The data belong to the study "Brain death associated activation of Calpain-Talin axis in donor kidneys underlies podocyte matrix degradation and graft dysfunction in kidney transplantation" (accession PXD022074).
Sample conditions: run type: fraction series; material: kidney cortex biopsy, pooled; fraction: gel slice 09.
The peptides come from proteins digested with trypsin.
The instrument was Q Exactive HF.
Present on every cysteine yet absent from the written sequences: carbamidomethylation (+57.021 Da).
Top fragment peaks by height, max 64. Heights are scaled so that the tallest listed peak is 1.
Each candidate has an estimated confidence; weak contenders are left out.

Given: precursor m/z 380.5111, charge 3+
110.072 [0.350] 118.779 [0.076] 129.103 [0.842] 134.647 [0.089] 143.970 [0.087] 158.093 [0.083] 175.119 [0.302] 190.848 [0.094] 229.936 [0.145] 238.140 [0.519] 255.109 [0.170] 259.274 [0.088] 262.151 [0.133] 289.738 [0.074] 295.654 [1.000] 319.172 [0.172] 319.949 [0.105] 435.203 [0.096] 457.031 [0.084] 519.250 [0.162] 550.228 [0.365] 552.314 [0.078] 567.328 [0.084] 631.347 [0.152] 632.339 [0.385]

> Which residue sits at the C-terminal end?
R = arginine.

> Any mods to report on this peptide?
Negative.

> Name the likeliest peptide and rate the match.
DRYDDRGSR
Match confidence: firm, 99%

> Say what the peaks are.
175.119 y1 +R | 262.151 y2 +S | 319.172 y3 +G | 238.140 y4^2 +R | 295.654 y5^2 +D | 435.203 b3 +DRY | 550.228 b4 +D | 158.093 y1-NH3 | 255.109 b2-NH3